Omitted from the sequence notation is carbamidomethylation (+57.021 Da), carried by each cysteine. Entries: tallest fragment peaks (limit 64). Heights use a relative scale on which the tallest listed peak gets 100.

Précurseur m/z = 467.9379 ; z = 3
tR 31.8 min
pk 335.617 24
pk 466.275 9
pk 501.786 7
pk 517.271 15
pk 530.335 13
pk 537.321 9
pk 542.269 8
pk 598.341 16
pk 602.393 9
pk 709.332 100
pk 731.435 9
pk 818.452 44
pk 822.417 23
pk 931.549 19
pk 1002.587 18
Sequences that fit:
1) SQIAALSEDIVKK, 99%
Error: +3.1 ppm; Intensity explained: 38%; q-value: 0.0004; Residues the ladder does not order: S1-I3, D9-K13
Fragment annotation:
ion	m/z
y8^2	466.275
y9^2	501.786
y10^2	537.321
y5	602.393
y6	731.435
y7	818.452
y8	931.549
y9	1002.587

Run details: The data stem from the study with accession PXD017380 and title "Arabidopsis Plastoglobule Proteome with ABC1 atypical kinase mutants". The sample was taken from Arabidopsis thaliana. Experimental condition: strain: Col-0; time: 2.5 weeks growth; medium: soil, 16 hour photoperiod. Proteins were subjected to digestion with trypsin. Acquired on Q Exactive.